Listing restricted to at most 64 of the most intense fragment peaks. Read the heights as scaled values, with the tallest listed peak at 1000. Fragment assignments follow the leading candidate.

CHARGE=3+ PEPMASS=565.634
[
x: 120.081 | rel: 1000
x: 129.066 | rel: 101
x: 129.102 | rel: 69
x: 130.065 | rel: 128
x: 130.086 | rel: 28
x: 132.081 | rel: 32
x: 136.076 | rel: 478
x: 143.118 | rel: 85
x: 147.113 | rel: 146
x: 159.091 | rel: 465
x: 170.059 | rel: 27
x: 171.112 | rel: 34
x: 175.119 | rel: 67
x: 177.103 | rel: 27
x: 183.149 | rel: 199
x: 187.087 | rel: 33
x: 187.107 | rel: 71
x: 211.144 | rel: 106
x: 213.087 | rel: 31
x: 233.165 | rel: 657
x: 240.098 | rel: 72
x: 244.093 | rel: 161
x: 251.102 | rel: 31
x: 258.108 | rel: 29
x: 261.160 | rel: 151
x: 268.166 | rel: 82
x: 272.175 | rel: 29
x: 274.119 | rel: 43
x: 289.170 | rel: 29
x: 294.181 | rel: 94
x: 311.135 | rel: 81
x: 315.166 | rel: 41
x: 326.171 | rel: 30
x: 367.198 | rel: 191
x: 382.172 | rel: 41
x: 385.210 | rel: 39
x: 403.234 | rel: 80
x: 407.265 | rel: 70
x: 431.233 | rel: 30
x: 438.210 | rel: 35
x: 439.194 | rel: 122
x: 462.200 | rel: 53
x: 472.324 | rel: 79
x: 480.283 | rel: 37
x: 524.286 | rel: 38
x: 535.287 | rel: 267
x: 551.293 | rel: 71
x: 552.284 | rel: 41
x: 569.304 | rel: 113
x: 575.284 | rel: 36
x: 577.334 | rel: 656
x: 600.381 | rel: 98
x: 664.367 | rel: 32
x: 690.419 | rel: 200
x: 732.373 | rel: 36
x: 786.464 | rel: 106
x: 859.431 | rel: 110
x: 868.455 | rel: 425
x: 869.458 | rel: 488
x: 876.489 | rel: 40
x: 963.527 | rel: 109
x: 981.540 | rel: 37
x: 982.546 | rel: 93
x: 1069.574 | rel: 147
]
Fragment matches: [(147.113, "y1"), (367.198, "y3"), (480.283, "y4"), (577.334, "y5"), (289.170, "y5(2+)"), (690.419, "y6"), (876.489, "y7"), (963.527, "y8"), (569.304, "b6"), (732.373, "b7"), (129.102, "y1-H2O"), (130.086, "y1-NH3"), (240.098, "b2-NH3"), (311.135, "b3-NH3"), (382.172, "b4-NH3"), (438.210, "b5-H2O"), (439.194, "b5-NH3"), (551.293, "b6-H2O"), (552.284, "b6-NH3"), (268.166, "int PLG"), (136.076, "Imm-Y"), (159.091, "Imm-W")]
Peptide: QQAAGIYSWLPLGYK 0.99
Modified residues: none
Explained intensity: 37%
Bonds covered: 8 of 14
Protein: Proline--tRNA ligase (proS, A1B1L0)
Position in protein: 34-48
Measured neutral mass: 1693.880 Da
Order not shown by the fragments: Q1-I6, G13-Y14

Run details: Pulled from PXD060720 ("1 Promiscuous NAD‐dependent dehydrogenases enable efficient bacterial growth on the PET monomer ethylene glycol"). Source organism: Paracoccus denitrificans SD1. Experimental condition: material: cells. The protein sample was treated with trypsin for digestion. Fragment spectra were generated by HCD and measured on Orbitrap Exploris 480.